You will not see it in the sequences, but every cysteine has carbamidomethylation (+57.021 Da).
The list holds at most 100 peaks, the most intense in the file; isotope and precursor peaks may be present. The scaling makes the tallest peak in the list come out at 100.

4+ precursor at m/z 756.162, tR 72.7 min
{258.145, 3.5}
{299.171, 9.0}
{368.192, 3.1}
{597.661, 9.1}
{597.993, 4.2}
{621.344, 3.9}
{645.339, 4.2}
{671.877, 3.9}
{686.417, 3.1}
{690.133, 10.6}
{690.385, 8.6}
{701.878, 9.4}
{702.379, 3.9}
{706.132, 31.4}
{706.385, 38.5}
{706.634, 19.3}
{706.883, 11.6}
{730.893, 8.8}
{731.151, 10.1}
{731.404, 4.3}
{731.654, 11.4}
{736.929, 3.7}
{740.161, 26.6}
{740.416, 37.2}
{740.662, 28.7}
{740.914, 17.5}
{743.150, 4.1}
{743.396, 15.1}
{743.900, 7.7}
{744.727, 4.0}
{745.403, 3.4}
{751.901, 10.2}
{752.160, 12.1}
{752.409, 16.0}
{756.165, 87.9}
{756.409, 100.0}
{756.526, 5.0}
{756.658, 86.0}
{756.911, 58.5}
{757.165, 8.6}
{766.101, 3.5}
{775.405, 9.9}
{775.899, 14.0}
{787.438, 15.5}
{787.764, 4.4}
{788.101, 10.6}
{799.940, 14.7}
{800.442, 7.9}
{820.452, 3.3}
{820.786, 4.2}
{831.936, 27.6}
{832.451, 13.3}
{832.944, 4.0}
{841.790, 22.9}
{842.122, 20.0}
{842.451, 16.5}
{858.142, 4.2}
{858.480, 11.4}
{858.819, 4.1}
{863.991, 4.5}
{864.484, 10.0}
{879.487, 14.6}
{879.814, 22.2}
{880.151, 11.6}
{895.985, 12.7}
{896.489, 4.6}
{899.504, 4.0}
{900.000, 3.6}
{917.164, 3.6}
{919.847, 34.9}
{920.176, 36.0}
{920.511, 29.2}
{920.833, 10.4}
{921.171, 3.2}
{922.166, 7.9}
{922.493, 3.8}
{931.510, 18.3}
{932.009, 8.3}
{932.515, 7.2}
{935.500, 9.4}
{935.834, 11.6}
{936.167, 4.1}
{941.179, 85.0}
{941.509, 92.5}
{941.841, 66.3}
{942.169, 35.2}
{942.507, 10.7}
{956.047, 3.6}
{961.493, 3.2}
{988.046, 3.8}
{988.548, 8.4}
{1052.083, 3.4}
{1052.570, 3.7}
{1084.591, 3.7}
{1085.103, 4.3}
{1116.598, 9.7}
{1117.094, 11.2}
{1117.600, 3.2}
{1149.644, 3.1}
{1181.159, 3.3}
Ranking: {"TVGQLYKEQLAKLM(+15.99)ATLRNTNPNFVR": "99%"}
Chemical formula: C133H221N39O39S
Calculated monoisotopic mass: 3020.6230 Da
Intensity explained: 77%
Source protein: Myosin-9 (Myh9, Q8VDD5)
Protein positions: 645-670
Species: Mus musculus
Residues the ladder does not order: T1-V2, A15-R18, N19-R26
Fragment assignments: y8 961.493, y12^2 701.878, y13^2 775.405, y14^2 831.936, y15^2 895.985, y15^3 597.661, y16^2 931.510, y16^3 621.344, y17^2 988.046, y18^2 1052.083, y19^2 1116.598, y19^3 744.727, y20^3 787.438, y21^3 841.790, y22^3 879.487, y23^3 922.166, y24^3 941.179, y24^4 706.132, b3 258.145, b13^2 736.929, y13-CH4SO^2 743.396, y14-CH4SO^2 799.940, y15-CH4SO^2 863.991, y16-CH4SO^2 899.504, y17-CH4SO^2 956.047, b4-H2O 368.192, b12-NH3^2 671.877, parent-CH4SO^4 740.161, parent-NH3^4 751.901, parent^4 756.165, int(GQL) 299.171, y15^3+i 597.993, y12^2+i 702.379, y24^4+i 706.385, y24^4+2i 706.634, y24^4+3i 706.883, parent-CH4SO^4+i 740.416, parent-CH4SO^4+2i 740.662, parent-CH4SO^4+3i 740.914, y13-CH4SO^2+i 743.900, parent^4+i 756.409, parent^4+2i 756.658, parent^4+3i 756.911, y14-CH4SO^2+i 800.442, y21^3+i 842.122, y21^3+2i 842.451, y22^3+i 879.814, y22^3+2i 880.151, y15^2+i 896.489, y16-CH4SO^2+i 900.000, y23^3+i 922.493, y16^2+i 932.009, y16^2+2i 932.515, y24^3+i 941.509, y24^3+2i 941.841, y24^3+3i 942.169, y17^2+i 988.548, y19^2+i 1117.094, y19^2+2i 1117.600

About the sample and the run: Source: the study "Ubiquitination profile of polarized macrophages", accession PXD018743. The sample was sourced from Mus musculus. The study profiles protein ubiquitination in mouse macrophages polarized by different stimuli. Macrophages treated with PBS (control), LPS (pro-inflammatory) or IL-4 (alternative stimulation) were subjected to ubiquitin-remnant (K-ε-GG) peptide enrichment and label-free LC-MS/MS, one run per condition. Sample conditions: material: macrophages; treatment: lipopolysaccharide; extract: K-ε-GG ubiquitin remnant peptide enrichment. The digestion used trypsin. Run on Q Exactive, fragmented with HCD.